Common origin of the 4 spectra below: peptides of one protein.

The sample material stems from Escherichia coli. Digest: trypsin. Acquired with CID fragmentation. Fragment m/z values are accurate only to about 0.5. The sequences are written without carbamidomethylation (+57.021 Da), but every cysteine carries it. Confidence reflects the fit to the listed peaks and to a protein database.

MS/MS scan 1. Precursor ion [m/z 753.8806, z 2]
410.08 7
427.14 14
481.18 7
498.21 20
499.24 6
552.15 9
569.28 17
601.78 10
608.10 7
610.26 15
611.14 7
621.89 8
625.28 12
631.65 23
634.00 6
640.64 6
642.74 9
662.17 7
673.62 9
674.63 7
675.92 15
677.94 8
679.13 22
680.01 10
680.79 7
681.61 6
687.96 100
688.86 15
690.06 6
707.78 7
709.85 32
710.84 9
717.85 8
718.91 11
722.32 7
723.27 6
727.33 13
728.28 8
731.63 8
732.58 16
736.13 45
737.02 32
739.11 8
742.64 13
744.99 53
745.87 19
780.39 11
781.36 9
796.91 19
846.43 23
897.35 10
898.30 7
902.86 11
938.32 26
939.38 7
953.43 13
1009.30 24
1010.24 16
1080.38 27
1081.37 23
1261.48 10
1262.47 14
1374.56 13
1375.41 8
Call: GGVNVAAGTGISNYIN
Certainty: 0.99
Peak labels: 410.08 (b5-NH3); 427.14 (b5); 481.18 (b6-NH3); 498.21 (b6); 499.24 (b6 isotope); 552.15 (b7-NH3); 569.28 (b7); 608.10 (b8-H2O); 610.26 (y5); 611.14 (y5 isotope); 723.27 (y6); 727.33 (b9); 744.99 (p-H2O^2+); 780.39 (y7); 897.35 (b11); 938.32 (y9); 939.38 (y9 isotope); 1009.30 (y10); 1010.24 (y10 isotope); 1080.38 (y11 or b13-H2O); 1261.48 (b14); 1374.56 (b15); 1375.41 (b15 isotope)

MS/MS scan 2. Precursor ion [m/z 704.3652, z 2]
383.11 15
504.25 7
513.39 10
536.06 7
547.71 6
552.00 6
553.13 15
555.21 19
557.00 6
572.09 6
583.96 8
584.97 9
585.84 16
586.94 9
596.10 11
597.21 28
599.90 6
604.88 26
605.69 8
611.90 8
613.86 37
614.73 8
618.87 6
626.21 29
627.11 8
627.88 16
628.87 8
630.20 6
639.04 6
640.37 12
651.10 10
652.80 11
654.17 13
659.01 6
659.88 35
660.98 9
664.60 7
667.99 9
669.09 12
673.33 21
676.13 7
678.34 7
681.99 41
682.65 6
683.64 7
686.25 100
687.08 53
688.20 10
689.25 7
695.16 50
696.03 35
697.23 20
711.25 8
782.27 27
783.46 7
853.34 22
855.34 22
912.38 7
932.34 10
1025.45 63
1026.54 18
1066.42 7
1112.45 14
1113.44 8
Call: KGGVNVAAGTGISNY
Certainty: 0.99
Peak labels: 383.11 (y3); 513.39 (b12^2+); 536.06 (y5-NH3); 553.13 (y5); 555.21 (b6); 613.86 (b14^2+); 626.21 (b7); 627.11 (b7 isotope); 654.17 (y6); 695.16 (p-H2O^2+); 711.25 (y7); 782.27 (y8); 783.46 (y8 isotope); 853.34 (y9); 855.34 (b10); 912.38 (b11); 1025.45 (b12); 1026.54 (b12 isotope); 1066.42 (y11); 1112.45 (b13); 1113.44 (b13 isotope)

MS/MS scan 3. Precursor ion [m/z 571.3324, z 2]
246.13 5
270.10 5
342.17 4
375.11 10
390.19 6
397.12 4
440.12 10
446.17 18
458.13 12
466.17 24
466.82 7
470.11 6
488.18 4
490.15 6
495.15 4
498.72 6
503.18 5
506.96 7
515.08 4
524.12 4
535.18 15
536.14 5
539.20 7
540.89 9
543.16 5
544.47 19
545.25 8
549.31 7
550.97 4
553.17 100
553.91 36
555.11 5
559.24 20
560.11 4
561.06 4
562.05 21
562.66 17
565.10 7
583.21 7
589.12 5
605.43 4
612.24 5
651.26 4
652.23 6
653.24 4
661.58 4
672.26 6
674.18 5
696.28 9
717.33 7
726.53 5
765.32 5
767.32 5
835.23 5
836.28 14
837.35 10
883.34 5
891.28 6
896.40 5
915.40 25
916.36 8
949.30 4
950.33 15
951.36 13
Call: LIDQLLAEAR
Certainty: 0.99
Peak labels: 246.13 (y2); 342.17 (b3); 375.11 (y3); 446.17 (y4); 458.13 (y8^2+); 470.11 (b4); 559.24 (y5); 560.11 (y5 isotope); 583.21 (b5); 672.26 (y6); 696.28 (b6); 767.32 (b7); 896.40 (b8); 915.40 (y8); 916.36 (y8 isotope)

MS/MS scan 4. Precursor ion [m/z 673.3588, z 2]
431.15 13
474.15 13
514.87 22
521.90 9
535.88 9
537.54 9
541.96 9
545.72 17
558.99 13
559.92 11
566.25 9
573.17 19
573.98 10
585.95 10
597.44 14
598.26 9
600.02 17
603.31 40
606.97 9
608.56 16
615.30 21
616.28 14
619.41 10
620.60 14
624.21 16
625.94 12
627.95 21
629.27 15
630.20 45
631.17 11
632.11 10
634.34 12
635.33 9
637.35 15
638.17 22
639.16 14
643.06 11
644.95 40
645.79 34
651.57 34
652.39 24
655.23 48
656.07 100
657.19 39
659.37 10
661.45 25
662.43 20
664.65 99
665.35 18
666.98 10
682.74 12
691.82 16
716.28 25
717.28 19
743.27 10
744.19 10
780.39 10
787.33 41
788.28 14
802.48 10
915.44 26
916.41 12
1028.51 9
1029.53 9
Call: DW[+15.9949]LQAIESVIR
Certainty: 0.90
Peak labels: 431.15 (b3); 474.15 (y4); 514.87 (y9^2+); 603.31 (y5); 630.20 (b5); 631.17 (b5 isotope); 664.65 (p-H2O^2+); 716.28 (y6); 743.27 (b6); 787.33 (y7); 788.28 (y7 isotope); 915.44 (y8); 916.41 (y8 isotope); 1028.51 (y9)

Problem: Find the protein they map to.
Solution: Pyruvate dehydrogenase E1 component (aceE, P0AFG9).

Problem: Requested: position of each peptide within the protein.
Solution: DWLQAIESVIR (16-26), LIDQLLAEAR (36-45), KGGVNVAAGTGISNY (46-60), GGVNVAAGTGISNYIN (47-62).

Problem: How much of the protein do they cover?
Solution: A total of 38 of 887 residues (4%).